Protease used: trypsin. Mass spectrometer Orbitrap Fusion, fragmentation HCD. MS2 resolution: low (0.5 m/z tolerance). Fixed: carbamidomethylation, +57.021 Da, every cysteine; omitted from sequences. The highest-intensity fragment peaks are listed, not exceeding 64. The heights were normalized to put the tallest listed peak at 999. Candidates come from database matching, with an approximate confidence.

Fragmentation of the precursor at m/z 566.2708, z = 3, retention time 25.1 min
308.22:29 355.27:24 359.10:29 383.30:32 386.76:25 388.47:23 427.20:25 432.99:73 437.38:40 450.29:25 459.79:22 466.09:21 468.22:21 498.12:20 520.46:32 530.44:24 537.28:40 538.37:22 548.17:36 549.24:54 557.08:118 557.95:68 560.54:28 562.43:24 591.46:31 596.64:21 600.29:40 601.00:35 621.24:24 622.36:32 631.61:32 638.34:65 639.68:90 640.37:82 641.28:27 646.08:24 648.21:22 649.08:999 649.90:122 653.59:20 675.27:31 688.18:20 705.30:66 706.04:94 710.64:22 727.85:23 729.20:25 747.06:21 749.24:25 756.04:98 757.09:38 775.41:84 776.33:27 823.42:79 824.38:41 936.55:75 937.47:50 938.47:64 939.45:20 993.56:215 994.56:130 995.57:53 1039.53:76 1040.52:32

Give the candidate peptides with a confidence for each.
- SVTLPCTYHTSTSSR: 99%

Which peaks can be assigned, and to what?
383.30 -> b4-H2O | 450.29 -> y4 | 537.28 -> y5 | 600.29 -> y10 2+ | 638.34 -> y6 | 640.37 -> b6-H2O | 641.28 -> b6-H2O 13C | 649.08 -> y11 2+ | 756.04 -> y13 2+ | 775.41 -> y7 | 776.33 -> y7 13C | 938.47 -> y8 | 939.45 -> y8 13C | 1039.53 -> y9 | 1040.52 -> y9 13C

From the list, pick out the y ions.
y4, y5, y6, y7, y8, y9, y10, y11 and y13.